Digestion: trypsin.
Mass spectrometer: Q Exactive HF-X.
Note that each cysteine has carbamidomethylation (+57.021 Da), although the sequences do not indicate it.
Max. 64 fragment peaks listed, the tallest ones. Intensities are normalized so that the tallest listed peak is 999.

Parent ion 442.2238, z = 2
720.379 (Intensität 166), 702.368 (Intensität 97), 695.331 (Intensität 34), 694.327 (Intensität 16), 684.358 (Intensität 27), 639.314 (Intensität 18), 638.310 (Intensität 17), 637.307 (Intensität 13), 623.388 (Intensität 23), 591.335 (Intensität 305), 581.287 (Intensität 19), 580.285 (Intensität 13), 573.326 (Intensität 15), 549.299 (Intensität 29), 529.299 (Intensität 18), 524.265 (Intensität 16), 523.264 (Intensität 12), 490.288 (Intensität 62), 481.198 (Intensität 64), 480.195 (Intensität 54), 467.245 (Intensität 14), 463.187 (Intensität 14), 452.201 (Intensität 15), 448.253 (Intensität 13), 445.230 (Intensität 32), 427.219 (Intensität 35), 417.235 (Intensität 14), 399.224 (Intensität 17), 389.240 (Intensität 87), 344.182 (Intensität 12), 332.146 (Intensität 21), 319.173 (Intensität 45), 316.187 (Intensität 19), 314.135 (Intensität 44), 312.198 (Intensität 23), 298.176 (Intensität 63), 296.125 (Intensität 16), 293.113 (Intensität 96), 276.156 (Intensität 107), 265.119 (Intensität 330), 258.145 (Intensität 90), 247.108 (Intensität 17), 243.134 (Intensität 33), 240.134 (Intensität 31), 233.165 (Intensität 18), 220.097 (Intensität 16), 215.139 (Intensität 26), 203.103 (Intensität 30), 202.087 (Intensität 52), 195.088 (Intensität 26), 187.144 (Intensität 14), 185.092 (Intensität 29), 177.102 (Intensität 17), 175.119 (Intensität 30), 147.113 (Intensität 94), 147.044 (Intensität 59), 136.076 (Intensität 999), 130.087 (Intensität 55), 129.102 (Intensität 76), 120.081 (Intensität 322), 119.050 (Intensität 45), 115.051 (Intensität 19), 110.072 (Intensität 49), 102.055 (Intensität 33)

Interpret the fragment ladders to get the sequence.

The precursor, m/z 442.2238 with charge state 2+, has neutral mass 882.433 Da.

y series, reading in from the C-terminus, initial value water plus a proton (19.018):
y1 147.113: +128.095 = K
y2 276.156: +129.043 = E
y3 389.240: +113.084 = L/I
y4 490.288: +101.048 = T
y6 720.379: +230.091 = possibly E + T, or M + V
How far from the last y ion to MH+? 163.06 = Y

The steps fix Y(230.091 Da)TLEK, where a mass stands for residues that they leave open. L = Leu or Ile.

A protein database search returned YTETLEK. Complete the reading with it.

230.091: TE, 230.090 by calculation
Its calculated mass is 882.433 Da, and the precursor gives 882.433.

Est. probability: 0.99
Assignments: {"y1": 147.113, "y2": 276.156, "y3": 389.240, "y4": 490.288, "y6": 720.379, "b2": 265.119, "y1-H2O": 129.102, "y1-NH3": 130.087, "y2-H2O": 258.145, "y6-H2O": 702.368, "b2-H2O": 247.108, "int. TL-CO": 187.144, "int. TL": 215.139, "int. LE": 243.134, "int. TET-H2O": 314.135, "int. TET": 332.146, "int. ETL": 344.182, "int. TETL": 445.230, "imm(E)": 102.055, "imm(Y)": 136.076}
Looks chimeric with: HGGGGGGFGGGGFGSR (3+), giving y1 175.119, b2 195.088, y3 319.173, b7 480.195, y5 523.264, y6 580.285, y7 637.307, y8 694.327